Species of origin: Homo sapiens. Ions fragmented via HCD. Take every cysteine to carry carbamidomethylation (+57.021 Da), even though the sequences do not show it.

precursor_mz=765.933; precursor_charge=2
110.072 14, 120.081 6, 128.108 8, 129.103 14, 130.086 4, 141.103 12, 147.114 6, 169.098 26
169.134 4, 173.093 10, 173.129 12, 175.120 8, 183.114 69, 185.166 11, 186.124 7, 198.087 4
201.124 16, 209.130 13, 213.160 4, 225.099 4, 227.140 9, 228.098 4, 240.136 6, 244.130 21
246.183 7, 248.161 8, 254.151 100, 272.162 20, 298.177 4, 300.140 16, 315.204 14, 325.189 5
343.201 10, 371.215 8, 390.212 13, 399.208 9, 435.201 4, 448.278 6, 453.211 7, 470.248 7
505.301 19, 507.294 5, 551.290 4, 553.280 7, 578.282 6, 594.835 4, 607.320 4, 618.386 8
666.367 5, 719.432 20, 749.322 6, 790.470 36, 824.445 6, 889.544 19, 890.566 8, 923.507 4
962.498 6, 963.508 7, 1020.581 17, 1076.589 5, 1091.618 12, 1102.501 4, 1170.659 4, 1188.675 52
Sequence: VTAAPAMVATLGTVTK
Confidence: high
Mods: none; Molecular formula: C67H119N17O21S; Protein: Serine/threonine-protein phosphatase 6 regulatory subunit 2 (PPP6R2, O75170); Residues: 934-949; Observed mass: 1529.851 Da
Fragment annotation:
110.072 14 unknown, 120.081 6 unknown, 128.108 8 unknown, 129.103 14 y1-H2O+, 130.086 4 y1-NH3+, 141.103 12 int(AP-CO), 147.114 6 y1+, 169.098 26 int(AP)
169.134 4 unknown, 173.093 10 int(TA), 173.129 12 a2+, 175.120 8 unknown, 183.114 69 b2-H2O+, 185.166 11 unknown, 186.124 7 unknown, 198.087 4 unknown
201.124 16 b2+, 209.130 13 unknown, 213.160 4 unknown, 225.099 4 unknown, 227.140 9 unknown, 228.098 4 unknown, 240.136 6 int(AAP), 244.130 21 int(TAA)
246.183 7 unknown, 248.161 8 y2+, 254.151 100 b3-H2O+, 272.162 20 b3+, 298.177 4 unknown, 300.140 16 int(PAM), 315.204 14 a4+, 325.189 5 b4-H2O+
343.201 10 b4+, 371.215 8 unknown, 390.212 13 unknown, 399.208 9 int(PAMV), 435.201 4 unknown, 448.278 6 y4+, 453.211 7 unknown, 470.248 7 int(PAMVA)
505.301 19 y5+, 507.294 5 unknown, 551.290 4 unknown, 553.280 7 unknown, 578.282 6 unknown, 594.835 4 y12++, 607.320 4 unknown, 618.386 8 y6+
666.367 5 unknown, 719.432 20 y7+, 749.322 6 unknown, 790.470 36 y8+, 824.445 6 unknown, 889.544 19 y9+, 890.566 8 unknown, 923.507 4 unknown
962.498 6 unknown, 963.508 7 unknown, 1020.581 17 y10+, 1076.589 5 unknown, 1091.618 12 y11+, 1102.501 4 unknown, 1170.659 4 y12-H2O+, 1188.675 52 y12+